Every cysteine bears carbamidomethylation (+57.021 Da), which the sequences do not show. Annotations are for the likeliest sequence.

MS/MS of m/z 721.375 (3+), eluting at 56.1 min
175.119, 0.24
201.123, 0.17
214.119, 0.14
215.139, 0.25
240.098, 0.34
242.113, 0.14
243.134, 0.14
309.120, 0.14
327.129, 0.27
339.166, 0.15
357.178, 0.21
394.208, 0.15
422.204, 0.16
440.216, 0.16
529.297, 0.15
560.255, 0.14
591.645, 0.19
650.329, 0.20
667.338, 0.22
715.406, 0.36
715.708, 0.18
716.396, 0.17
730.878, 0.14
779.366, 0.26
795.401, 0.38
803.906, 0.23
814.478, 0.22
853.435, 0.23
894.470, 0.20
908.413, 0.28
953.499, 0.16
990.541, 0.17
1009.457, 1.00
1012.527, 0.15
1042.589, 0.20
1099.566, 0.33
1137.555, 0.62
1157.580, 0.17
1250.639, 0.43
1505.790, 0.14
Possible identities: no confident match
Measured neutral mass: 2161.103 Da

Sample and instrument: Cleavage enzyme: trypsin. Note that the data were acquired on Q Exactive HF with HCD fragmentation.